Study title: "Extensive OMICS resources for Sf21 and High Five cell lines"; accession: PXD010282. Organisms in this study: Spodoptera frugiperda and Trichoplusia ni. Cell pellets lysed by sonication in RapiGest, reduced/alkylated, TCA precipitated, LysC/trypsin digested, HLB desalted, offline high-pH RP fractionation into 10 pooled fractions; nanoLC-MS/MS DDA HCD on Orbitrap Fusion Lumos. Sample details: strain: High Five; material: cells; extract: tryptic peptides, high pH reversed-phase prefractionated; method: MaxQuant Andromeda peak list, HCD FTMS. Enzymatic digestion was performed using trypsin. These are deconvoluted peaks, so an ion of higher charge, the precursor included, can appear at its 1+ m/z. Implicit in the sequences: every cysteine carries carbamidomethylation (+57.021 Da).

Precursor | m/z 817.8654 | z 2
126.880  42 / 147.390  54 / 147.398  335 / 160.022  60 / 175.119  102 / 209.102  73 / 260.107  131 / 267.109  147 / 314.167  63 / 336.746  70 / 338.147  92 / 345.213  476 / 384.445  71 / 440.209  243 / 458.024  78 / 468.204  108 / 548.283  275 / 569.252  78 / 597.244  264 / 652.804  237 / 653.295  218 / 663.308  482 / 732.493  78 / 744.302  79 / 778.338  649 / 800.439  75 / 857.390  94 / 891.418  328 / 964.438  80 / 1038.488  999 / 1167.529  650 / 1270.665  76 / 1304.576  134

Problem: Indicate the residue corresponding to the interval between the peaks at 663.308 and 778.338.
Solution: Observed difference: 115.030. Matching residue: asparagine (N) with deamidation. Residue mass: 115.027.

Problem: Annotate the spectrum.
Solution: y1 (175.119); y5 (548.283); y6 (663.308); y7 (778.338); y8 (891.418); y9 (1038.488); y10 (1167.529); y11 (1304.576); y11^2+ (652.804); b3 (260.107); b5 (468.204); b6 (597.244); b7 (744.302); b8 (857.390); a5 (440.209); a6 (569.252); int. AH (209.102); int. HE (267.109); int. AHE (338.147)

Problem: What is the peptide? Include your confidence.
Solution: MGAAHEFLN(deam)DSSAQR, probability 0.99